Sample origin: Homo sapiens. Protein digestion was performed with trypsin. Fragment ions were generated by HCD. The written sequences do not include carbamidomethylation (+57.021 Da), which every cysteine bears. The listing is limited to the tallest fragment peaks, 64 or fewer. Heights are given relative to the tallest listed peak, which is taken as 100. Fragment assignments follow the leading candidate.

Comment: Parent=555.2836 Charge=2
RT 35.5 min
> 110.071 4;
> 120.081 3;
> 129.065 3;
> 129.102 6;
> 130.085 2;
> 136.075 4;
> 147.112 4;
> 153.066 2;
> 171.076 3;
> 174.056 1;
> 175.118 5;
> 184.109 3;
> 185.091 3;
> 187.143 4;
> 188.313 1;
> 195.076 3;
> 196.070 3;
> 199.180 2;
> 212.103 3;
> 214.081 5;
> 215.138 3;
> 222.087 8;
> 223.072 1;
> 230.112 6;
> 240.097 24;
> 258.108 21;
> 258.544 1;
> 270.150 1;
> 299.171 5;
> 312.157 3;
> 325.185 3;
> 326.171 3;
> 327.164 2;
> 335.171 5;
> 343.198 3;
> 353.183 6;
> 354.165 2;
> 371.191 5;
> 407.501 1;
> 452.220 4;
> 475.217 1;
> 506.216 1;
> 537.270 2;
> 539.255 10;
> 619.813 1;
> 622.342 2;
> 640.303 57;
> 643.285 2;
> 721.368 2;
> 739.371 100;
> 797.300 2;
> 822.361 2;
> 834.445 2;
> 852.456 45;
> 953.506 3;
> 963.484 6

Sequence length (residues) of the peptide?
9 residues long.

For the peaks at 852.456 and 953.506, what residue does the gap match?
Observed difference: 101.050. Matching residue: threonine (T). Residue mass: 101.048.

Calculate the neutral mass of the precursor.
Computed: 1108.553 Da. Method: (m/z − 1.00728) × 2.

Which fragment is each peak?
175.118 → y1
452.220 → y3
539.255 → y4
640.303 → y5
739.371 → y6
852.456 → y7
953.506 → y8
258.108 → b2
371.191 → b3
834.445 → y7-H2O
240.097 → b2-H2O
353.183 → b3-H2O
354.165 → b3-NH3
129.065 → a1
230.112 → a2
343.198 → a3
187.143 → int TI-CO
215.138 → int TI
136.075 → immonium Y

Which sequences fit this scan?
(ac)-NTIVTSYNR
Match confidence: 0.99
Alternatives: n/a

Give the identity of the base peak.
m/z: 739.371 | Ion: y6 | Description: the last 6 residues (VTSYNR), charge 1+

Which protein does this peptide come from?
Aconitate hydratase, mitochondrial (ACO2, Q99798), residues 466 to 474.

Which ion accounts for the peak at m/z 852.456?
The peak at m/z 852.456 belongs to y7, i.e. the last 7 residues (IVTSYNR), charge 1+.

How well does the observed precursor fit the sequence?
The computed m/z is 555.2829; the error is therefore +1.2 ppm.